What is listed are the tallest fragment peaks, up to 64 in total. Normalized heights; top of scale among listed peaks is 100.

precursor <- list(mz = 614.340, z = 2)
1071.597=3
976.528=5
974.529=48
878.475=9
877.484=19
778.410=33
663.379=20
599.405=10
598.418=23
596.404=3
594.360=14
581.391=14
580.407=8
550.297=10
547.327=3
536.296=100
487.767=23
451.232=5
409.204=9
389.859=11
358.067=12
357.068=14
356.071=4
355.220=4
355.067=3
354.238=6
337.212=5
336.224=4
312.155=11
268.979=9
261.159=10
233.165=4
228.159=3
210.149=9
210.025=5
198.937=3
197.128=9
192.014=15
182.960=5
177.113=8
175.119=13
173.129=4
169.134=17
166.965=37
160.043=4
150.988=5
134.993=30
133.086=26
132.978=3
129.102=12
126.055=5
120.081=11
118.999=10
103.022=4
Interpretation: GVPPVDIVFER
Confidence in the match: 99%
Modifications: none; Molecular formula: C57H90N14O16; Monoisotopic mass: 1226.6659 Da; Explained intensity: 48%; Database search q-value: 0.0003; Organism: Mus musculus; Residues whose order the peaks leave open: G1-V2, F9-E10
Assigned peaks: [(175.119, "y(1)"), (451.232, "y(3)"), (550.297, "y(4)"), (663.379, "y(5)"), (778.410, "y(6)"), (877.484, "y(7)"), (974.529, "y(8)"), (487.767, "y(8)^2+"), (1071.597, "y(9)"), (536.296, "y(9)^2+"), (129.102, "a(2)"), (169.134, "int. VP-CO"), (197.128, "int. VP"), (312.155, "int. PVD"), (120.081, "imm F")]

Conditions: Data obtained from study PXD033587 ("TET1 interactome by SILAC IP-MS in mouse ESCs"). Biological source: Mus musculus. Sample conditions: material: embryonic stem cells; silac mix: Tet1 FLAG IP (light) vs empty vector IP (heavy). Enzyme used for proteolysis: trypsin. Recorded with HCD fragmentation (instrument: LTQ Orbitrap Velos).